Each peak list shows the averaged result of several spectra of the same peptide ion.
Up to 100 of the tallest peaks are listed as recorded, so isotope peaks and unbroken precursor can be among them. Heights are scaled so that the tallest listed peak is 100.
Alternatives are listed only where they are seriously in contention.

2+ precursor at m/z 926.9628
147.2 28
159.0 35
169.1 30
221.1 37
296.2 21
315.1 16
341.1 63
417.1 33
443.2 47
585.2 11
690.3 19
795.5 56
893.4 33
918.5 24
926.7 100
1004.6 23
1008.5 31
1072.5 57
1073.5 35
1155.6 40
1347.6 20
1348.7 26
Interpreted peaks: 147.2: y1 +K, 690.3: y6, 1072.5: y10, 1347.6: y12 +QM(ox), 159.0: b2 +SA, 341.1: b4-H2O, 1073.5: y10 M+1
Candidate: SAVTFQM(ox)DVPATM(ox)PVVK (prob. 0.90)
Molecular formula: C81H133N19O26S2 | Monoisotopic mass: 1851.9111 Da | Intensity explained: 33% | Organism: Zea mays | Residues whose order the peaks leave open: S1-A2, V3-F5, Q6-M7, D8-A11, T12-V16

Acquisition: The analysed material came from Zea mays. Precursors were fragmented using HCD. The fragment scans are low resolution (about ±0.5 m/z).